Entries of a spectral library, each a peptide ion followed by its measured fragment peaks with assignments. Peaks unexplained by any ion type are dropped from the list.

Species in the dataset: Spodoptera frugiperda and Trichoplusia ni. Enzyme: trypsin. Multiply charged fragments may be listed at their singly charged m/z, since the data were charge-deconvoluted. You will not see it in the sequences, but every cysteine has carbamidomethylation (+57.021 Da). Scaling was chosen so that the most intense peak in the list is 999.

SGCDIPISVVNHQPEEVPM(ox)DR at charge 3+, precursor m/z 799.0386
pico 110.0717 intens. 120 = imm(H)
pico 133.0432 intens. 477 = imm(C(cam))
pico 145.0608 intens. 206 = b2
pico 175.1191 intens. 431 = y1
pico 280.1655 intens. 124 = int. PIS-H2O
pico 298.1764 intens. 216 = int. PIS
pico 305.0915 intens. 370 = b3
pico 333.0862 intens. 160 = int. GCD
pico 380.1672 intens. 105 = int. NHQ
pico 397.2462 intens. 158 = int. PISV
pico 402.1069 intens. 163 = b4-H2O
pico 420.1185 intens. 999 = b4
pico 470.2363 intens. 205 = y4-CH4SO
pico 479.2381 intens. 99 = int. VNHQ
pico 505.2075 intens. 380 = a5
pico 533.2032 intens. 142 = b5
pico 534.2356 intens. 270 = y4
pico 633.3031 intens. 112 = y5
pico 924.4428 intens. 797 = y8-CH4SO
pico 988.4382 intens. 778 = y8
pico 1052.5011 intens. 170 = y9-CH4SO
pico 1116.4982 intens. 126 = y9
pico 1189.5607 intens. 178 = y10-CH4SO
pico 1253.5583 intens. 111 = y10
pico 1303.6046 intens. 220 = y11-CH4SO
pico 1367.6000 intens. 111 = y11
pico 1402.6681 intens. 101 = y12-CH4SO
pico 1588.7720 intens. 136 = y14-CH4SO
pico 1652.7706 intens. 194 = y14
pico 1798.9084 intens. 790 = y16-CH4SO
pico 1845.8888 intens. 179 = y16-NH3
pico 1862.9049 intens. 790 = y16
Match probability: 99%

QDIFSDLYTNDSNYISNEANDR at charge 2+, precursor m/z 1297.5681
pico 120.0810 intens. 999 = imm(F)
pico 136.0756 intens. 93 = imm(Y)
pico 175.1191 intens. 359 = y1
pico 217.0974 intens. 40 = int. FS-H2O
pico 235.1084 intens. 27 = int. FS
pico 265.1176 intens. 21 = int. YT
pico 290.1465 intens. 75 = y2
pico 316.1486 intens. 21 = int. SDL
pico 332.1235 intens. 124 = int. FSD-H2O
pico 340.1509 intens. 191 = b3-NH3
pico 350.1333 intens. 236 = int. FSD
pico 378.1998 intens. 35 = int. LYT
pico 387.1654 intens. 21 = y3-NH3
pico 404.1891 intens. 163 = y3
pico 475.2252 intens. 330 = y4
pico 479.2152 intens. 21 = int. SDLY
pico 487.2190 intens. 915 = b4-NH3
pico 574.2483 intens. 137 = b5-NH3
pico 586.2580 intens. 23 = y5-H2O
pico 604.2680 intens. 133 = y5
pico 689.2780 intens. 346 = b6-NH3
pico 718.3114 intens. 156 = y6
pico 788.3232 intens. 36 = y7-NH3
pico 802.3683 intens. 88 = b7-NH3
pico 805.3427 intens. 922 = y7
pico 918.4285 intens. 341 = y8
pico 1063.4852 intens. 22 = y9-H2O
pico 1195.5330 intens. 114 = y10
pico 1282.5682 intens. 291 = y11
pico 1397.5934 intens. 199 = y12
pico 1495.6453 intens. 30 = b13-H2O
pico 1511.6281 intens. 278 = y13
pico 1595.6680 intens. 39 = y14-NH3
pico 1612.6825 intens. 502 = y14
pico 1775.7454 intens. 259 = y15
Match probability: 99%

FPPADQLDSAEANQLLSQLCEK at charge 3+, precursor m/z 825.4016
pico 120.0810 intens. 999 = imm(F)
pico 129.1023 intens. 285 = y1-H2O
pico 130.0863 intens. 177 = y1-NH3
pico 147.1127 intens. 351 = y1
pico 186.0874 intens. 130 = int. AN
pico 199.1804 intens. 73 = int. LL-CO
pico 201.0866 intens. 75 = int. AE
pico 201.1236 intens. 142 = int. LS
pico 216.0985 intens. 104 = int. SQ
pico 217.1334 intens. 202 = a2
pico 227.1755 intens. 83 = int. LL
pico 242.1499 intens. 79 = int. QL
pico 243.1085 intens. 144 = int. NQ
pico 245.1283 intens. 136 = b2
pico 258.1451 intens. 83 = y2-H2O
pico 276.1556 intens. 89 = y2
pico 284.1236 intens. 75 = int. PAD
pico 329.1829 intens. 84 = int. LSQ
pico 381.1788 intens. 120 = int. PPAD
pico 436.1851 intens. 341 = y3
pico 528.2501 intens. 72 = b5
pico 549.2724 intens. 206 = y4
pico 656.2999 intens. 80 = b6
pico 764.3585 intens. 539 = y6
pico 769.3818 intens. 90 = b7
pico 877.4439 intens. 513 = y7
pico 884.4121 intens. 97 = b8
pico 953.4420 intens. 106 = b9-H2O
pico 990.5268 intens. 253 = y8
pico 1024.4716 intens. 172 = b10-H2O
pico 1042.4891 intens. 150 = b10
pico 1171.5236 intens. 194 = b11
pico 1242.5599 intens. 87 = b12
Match probability: 99%